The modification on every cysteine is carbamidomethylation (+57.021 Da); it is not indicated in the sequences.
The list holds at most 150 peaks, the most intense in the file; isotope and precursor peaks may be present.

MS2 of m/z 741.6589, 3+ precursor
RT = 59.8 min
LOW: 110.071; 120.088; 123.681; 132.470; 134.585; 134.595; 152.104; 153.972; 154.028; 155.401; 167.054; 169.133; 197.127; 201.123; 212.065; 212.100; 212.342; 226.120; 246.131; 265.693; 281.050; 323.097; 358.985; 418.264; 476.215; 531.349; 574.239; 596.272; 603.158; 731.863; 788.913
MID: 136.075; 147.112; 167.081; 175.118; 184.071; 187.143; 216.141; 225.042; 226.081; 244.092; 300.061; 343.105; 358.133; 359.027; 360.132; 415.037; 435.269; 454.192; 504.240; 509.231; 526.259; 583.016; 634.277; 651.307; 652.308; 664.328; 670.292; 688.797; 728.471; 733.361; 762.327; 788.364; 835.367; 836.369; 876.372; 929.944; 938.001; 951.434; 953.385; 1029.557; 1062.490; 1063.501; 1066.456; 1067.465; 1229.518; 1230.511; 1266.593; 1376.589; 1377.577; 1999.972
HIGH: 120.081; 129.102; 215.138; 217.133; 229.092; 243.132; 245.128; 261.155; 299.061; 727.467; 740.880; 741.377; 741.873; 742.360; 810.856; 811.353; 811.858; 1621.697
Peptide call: LENNMPFFYDYHFNENK at M+1 (fairly confident)
Formula: C103H136N24O30S | Monoisotopic mass: 2220.9575 Da | Explained intensity: 43% | Organism: Homo sapiens | Measured neutral mass: 2221.955 Da (M+1 peak)
Peak identities:
mz,ion
110.071,imm. H
120.081,imm. F
129.102,y1-18
136.075,imm. Y
147.112,y1
215.138,a2
216.141,a2+i
243.132,b2
261.155,y2
358.133,internal ENN
360.132,internal NNM
454.192,b4-17
476.215,y7^2
504.240,y4
634.277,y5-17
651.307,y5
652.308,y5+i
688.797,y10^2
762.327,y11^2
788.364,y6
810.856,y12^2
811.353,y12^2+i
811.858,y12^2+2i
876.372,y13^2
951.434,y7
1066.456,y8
1067.465,y8+i
1229.518,y9
1230.511,y9+i
1376.589,y10

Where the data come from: The sample analysed here came from Homo sapiens. Proteins were subjected to digestion with trypsin. Ions fragmented via HCD.